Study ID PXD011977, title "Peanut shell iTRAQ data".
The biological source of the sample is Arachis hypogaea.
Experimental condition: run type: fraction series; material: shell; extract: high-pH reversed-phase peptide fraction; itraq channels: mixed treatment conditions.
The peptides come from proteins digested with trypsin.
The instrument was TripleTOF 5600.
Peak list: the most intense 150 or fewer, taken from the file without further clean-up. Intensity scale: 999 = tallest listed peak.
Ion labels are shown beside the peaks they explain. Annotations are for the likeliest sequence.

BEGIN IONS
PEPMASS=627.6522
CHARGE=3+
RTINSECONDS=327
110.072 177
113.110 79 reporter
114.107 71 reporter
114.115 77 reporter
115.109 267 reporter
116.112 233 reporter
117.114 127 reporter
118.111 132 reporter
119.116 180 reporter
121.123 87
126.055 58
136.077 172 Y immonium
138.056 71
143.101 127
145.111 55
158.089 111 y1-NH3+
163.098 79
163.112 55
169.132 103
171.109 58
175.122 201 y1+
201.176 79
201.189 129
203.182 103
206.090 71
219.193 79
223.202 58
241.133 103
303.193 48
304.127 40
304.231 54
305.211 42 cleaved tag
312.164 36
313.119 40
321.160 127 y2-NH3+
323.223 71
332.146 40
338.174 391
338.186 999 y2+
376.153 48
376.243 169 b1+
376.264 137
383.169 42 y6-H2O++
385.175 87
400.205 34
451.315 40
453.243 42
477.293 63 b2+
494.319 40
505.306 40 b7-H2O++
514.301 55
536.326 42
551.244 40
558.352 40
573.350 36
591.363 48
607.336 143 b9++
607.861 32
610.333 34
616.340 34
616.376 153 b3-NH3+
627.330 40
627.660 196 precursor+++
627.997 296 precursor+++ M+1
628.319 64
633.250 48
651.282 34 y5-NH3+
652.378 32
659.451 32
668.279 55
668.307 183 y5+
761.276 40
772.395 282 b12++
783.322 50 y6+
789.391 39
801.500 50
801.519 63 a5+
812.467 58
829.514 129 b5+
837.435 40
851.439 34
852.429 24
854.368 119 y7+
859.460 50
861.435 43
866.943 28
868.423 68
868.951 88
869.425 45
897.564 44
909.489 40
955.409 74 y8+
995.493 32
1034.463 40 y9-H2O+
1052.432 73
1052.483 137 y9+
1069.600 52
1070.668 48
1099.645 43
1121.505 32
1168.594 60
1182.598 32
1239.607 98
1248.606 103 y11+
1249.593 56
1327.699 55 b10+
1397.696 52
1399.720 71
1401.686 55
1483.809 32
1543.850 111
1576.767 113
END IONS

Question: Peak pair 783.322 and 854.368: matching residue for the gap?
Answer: The match is alanine (A): gap 71.046, residue mass 71.037.

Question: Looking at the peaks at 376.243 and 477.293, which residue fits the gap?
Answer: The gap comes to 101.050. The residue that fits is threonine (T), residue mass 101.048.

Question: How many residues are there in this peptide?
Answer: Length: 14 residues.

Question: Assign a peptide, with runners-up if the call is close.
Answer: [+304.2054]-ATRPVPTADNTDYR [0.99]

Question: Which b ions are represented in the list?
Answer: b1, b2, b5, b9, b10 and b12.

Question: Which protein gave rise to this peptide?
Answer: Amine oxidase (Ahy_A01g000871, A0A445ELD2), residues 219 to 232 (shared; other genes: 1).

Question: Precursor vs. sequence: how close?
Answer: Computed m/z 627.6638, giving -18.4 ppm error.

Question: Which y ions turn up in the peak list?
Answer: y1, y2, y5, y6, y7, y8, y9 and y11.